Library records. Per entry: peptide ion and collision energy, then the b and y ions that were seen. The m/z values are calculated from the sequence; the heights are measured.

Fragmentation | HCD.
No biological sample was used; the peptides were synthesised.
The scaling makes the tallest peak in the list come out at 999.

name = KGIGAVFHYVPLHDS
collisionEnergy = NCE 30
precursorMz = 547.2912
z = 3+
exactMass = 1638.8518
# Mass|RelativeIntensity|Annotation
106.050|37|y1
186.124|55|b2
221.077|166|y2
284.640|19|y5^2
299.208|55|b3
358.136|647|y3
405.735|851|b8^2
427.266|55|b5
471.220|55|y4
484.235|222|y8^2
487.266|537|b9^2
526.335|166|b6
536.801|537|b10^2
557.769|74|y9^2
568.273|999|y5
585.327|222|b11^2
607.304|37|y10^2
641.869|314|b12^2
667.341|314|y6
671.333|166|y12^2
673.403|426|b7
710.398|37|b13^2
727.875|92|y13^2
756.386|333|y14^2
810.462|166|b8
830.404|166|y7
967.463|74|y8
973.525|37|b9
1072.594|74|b10
1114.532|37|y9

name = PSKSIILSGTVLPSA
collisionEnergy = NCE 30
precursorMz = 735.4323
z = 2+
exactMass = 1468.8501
# Mass|RelativeIntensity|Annotation
177.087|50|y2
185.092|160|b2
274.140|999|y3
313.187|60|b3
387.224|110|y4
400.219|20|b4
492.790|20|b10^2
513.303|50|b5
542.324|40|b11^2
598.866|10|b12^2
626.387|110|b6
690.909|40|b14^2
731.393|20|y8
739.471|90|b7
826.503|40|b8
844.477|10|y9
883.525|30|b9
984.572|40|b10
1083.641|130|b11
1196.725|340|b12

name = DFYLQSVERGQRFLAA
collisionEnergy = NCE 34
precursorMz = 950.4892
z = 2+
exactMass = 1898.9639
# Mass|RelativeIntensity|Annotation
161.092|60|y2
263.103|440|b2
274.176|30|y3
426.166|519|b3
459.767|330|y8^2
524.288|30|y9^2
539.250|110|b4
573.823|30|y10^2
577.346|60|y5
617.339|50|y11^2
667.309|30|b5
705.404|30|y6
737.910|40|y13^2
740.371|200|b12^2
762.426|160|y7
813.905|50|b13^2
819.442|70|y14^2
870.447|80|b14^2
892.976|999|y15^2
905.965|120|b15^2
918.527|80|y8
1138.553|30|b9
1323.633|20|b11

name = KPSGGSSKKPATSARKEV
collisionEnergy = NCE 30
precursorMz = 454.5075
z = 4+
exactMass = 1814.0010
# Mass|RelativeIntensity|Annotation
118.086|30|y1
157.097|60|b3^2
226.155|40|b2
320.182|40|y9^3
345.201|10|y6^2
362.880|20|y10^3
365.198|80|b8^2
370.208|10|b4
395.725|30|y7^2
427.230|20|b5
429.246|120|b9^2
431.243|50|y8^2
479.769|669|y9^2
480.935|10|b15^3
482.607|10|y14^3
501.614|40|y15^3
514.262|20|b6
523.634|20|b16^3
530.625|240|y16^3
543.817|140|y10^2
562.976|999|y17^3
566.648|70|b17^3
601.294|100|b7
602.362|20|y5
607.864|20|y11^2
651.380|20|y12^2
689.394|90|y6
694.896|10|y13^2
720.900|20|b15^2
723.407|30|y14^2
729.389|190|b8
751.918|160|y15^2
790.442|110|y7
795.434|280|y16^2
857.484|30|b9
861.479|60|y8
958.532|140|y9
1086.627|10|y10

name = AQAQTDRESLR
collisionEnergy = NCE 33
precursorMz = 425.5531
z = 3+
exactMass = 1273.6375
# Mass|RelativeIntensity|Annotation
175.119|110|y1
200.103|160|b2
271.140|10|b3
288.203|10|y2
330.693|120|y5^2
375.235|50|y3
388.206|30|y6^2
438.730|120|y7^2
502.760|130|y8^2
504.278|40|y4
538.278|999|y9^2
602.307|90|y10^2

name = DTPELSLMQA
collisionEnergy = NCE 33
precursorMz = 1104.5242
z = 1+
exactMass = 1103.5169
# Mass|RelativeIntensity|Annotation
217.082|149|b2
218.114|500|y2
314.135|81|b3
349.154|338|y3
443.177|999|b4
556.261|635|b5
643.293|486|b6
662.354|40|y6
756.377|243|b7
887.418|175|b8
888.450|216|y8

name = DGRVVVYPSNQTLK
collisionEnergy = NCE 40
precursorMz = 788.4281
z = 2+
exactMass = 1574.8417
# Mass|RelativeIntensity|Annotation
147.113|420|y1
173.056|30|b2
260.197|230|y2
329.157|200|b3
361.245|120|y3
395.216|20|b7^2
428.225|80|b4
443.743|20|b8^2
489.303|30|y4
527.294|260|b5
603.346|20|y5
608.309|10|b11^2
626.362|699|b6
690.378|30|y6
730.915|20|y13^2
787.431|110|y7
789.425|999|b7
950.494|40|y8
973.510|170|b9
1049.563|10|y9
1087.553|220|b10
1215.612|40|b11
1316.659|20|b12

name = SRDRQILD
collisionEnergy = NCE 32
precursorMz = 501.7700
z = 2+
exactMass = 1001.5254
# Mass|RelativeIntensity|Annotation
134.045|70|y1
244.140|90|b2
247.129|290|y2
258.138|130|b4^2
322.167|240|b5^2
359.167|300|b3
378.709|370|b6^2
435.251|999|b7^2
515.268|110|b4
644.373|240|y5
759.400|190|y6

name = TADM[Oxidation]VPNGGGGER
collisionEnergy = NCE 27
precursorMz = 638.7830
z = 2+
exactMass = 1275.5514
# Mass|RelativeIntensity|Annotation
173.092|20|b2
288.119|50|b3
372.175|20|y8^2
435.154|150|b4
475.226|10|y5
532.247|20|y6
534.223|170|b5
552.741|50|y11^2
646.290|20|y7
743.343|999|y8
842.411|80|y9
989.447|30|y10
1104.474|40|y11

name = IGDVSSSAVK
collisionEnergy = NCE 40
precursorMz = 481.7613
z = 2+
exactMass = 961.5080
# Mass|RelativeIntensity|Annotation
147.113|390|y1
171.113|450|b2
246.181|410|y2
286.140|679|b3
317.218|290|y3
404.250|300|y4
491.282|300|y5
578.314|769|y6
677.383|370|y7
792.410|270|y8
849.431|999|y9

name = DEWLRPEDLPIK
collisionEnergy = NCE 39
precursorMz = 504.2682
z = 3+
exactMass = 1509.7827
# Mass|RelativeIntensity|Annotation
147.113|749|y1
245.077|240|b2
260.197|280|y2
357.250|380|y3
399.201|70|b6^2
470.334|190|y4
484.282|110|y8^2
540.824|170|y9^2
633.864|120|y10^2
797.394|999|b6
811.456|90|y7
926.437|80|b7
1041.464|90|b8

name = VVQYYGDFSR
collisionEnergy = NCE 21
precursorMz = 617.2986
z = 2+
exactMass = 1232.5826
# Mass|RelativeIntensity|Annotation
175.119|20|y1
199.144|440|b2
262.151|50|y2
327.203|559|b3
372.669|90|y6^2
409.219|80|y3
490.266|170|b4
518.230|999|y8^2
524.246|60|y4
567.764|160|y9^2
581.268|480|y5
653.329|100|b5
710.351|10|b6
744.331|480|y6
907.394|689|y7
1035.453|529|y8
1134.521|20|y9